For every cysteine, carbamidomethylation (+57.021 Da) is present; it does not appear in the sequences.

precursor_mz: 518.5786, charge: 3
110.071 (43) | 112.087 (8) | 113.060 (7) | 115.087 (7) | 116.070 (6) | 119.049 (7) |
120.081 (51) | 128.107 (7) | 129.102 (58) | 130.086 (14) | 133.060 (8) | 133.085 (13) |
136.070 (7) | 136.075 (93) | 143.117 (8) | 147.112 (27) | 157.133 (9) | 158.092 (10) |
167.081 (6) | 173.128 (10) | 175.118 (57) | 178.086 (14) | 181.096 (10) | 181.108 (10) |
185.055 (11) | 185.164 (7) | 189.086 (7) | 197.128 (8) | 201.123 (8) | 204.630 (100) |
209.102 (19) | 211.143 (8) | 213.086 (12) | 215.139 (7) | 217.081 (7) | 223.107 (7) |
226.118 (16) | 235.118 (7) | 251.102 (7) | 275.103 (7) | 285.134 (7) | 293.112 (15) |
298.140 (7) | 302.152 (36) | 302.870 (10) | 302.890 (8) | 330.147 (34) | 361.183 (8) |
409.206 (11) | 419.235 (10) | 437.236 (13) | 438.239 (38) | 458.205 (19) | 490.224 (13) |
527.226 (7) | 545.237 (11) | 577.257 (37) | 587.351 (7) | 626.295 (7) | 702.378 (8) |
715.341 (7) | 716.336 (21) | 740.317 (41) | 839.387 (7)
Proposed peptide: [Acetyl]-MGVQSVAVYSEADR
Confidence in the match: 99%
Modified residues: acetylation on the N-terminus; Calculated mass: 1552.7192 Da; Mass error: -3.3 ppm; Bonds covered: 9 of 13; Protein's organism: Mus musculus
Fragment assignments: y1 175.118, y3 361.183, y3++ 181.096, y4 490.224, y5 577.257, y6 740.317, y7 839.387, b3 330.147, b4 458.205, b5 545.237, b7 715.341, y1-NH3 158.092, b5-H2O 527.226, b6-H2O 626.295, a3 302.152, imm. R-NH3 112.087, imm. Y 136.075

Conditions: The sample originates from Mus musculus. Experimental condition: treatment: anti-MCCA antibody pull-down. Protease used: trypsin. Instrument = Q Exactive; fragmentation = HCD.